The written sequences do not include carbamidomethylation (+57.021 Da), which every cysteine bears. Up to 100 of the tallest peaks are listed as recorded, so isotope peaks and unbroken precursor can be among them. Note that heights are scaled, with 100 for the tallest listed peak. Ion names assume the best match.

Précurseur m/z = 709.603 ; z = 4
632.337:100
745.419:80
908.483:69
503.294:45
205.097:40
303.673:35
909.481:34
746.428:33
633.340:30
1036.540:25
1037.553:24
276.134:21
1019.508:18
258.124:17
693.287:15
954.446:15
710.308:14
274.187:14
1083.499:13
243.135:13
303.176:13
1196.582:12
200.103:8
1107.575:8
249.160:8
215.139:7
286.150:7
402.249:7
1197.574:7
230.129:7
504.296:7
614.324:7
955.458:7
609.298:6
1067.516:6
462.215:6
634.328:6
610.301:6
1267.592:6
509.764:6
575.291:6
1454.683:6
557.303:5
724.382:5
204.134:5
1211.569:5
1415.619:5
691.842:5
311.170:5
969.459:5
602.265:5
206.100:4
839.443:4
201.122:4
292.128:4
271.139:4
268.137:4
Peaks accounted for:
y2 +QR: 303.176
y3 +V: 402.249
y4 +T: 503.294
y5 +E: 632.337
y6 +I: 745.419
y7 +Y: 908.483
y8 +Q: 1036.540
y9 +A: 1107.575
b2 +GF: 205.097
b3 +A: 276.134
b4 +W: 462.215
b5 +L: 575.291
y2-17: 286.150
y5-18: 614.324
y8-17: 1019.508
y8-18(2+): 509.764
b3-18: 258.124
AQ internal: 200.103
SL internal: 201.122
LE-28 internal: 215.139
LE internal: 243.135
AAQ internal: 271.139
QY internal: 292.128
b2 13C: 206.100
y4 13C: 504.296
y5 13C: 633.340
y6 13C: 746.428
y7 13C: 909.481
ID: GFAWLDTGTHESLLEAAQYIETVQR (high, 99%)
Formula: C127H191N33O41; Monoisotopic mass: 2834.3875 Da; Intensity explained: 71%; Cleavages seen: 12 of 24; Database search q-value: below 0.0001; Protein match: Glucose-1-phosphate thymidylyltransferase (rmlA, P95778); Location: 218-242; Protein's organism: Streptococcus mutans; Residues whose order the peaks leave open: G1-F2, D6-A16, Q24-R25

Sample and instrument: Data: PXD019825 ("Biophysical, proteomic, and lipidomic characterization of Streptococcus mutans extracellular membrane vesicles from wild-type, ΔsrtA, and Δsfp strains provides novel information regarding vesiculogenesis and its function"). Organism: Streptococcus mutans serotype C. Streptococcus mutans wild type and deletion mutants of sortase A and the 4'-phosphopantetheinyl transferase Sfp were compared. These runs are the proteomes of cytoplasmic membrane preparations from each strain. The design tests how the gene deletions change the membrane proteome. Sample details: material: cytoplasmic membrane; medium: Terleckyj defined medium; genotype: wild type. Protease: trypsin. Measured on Q Exactive HF.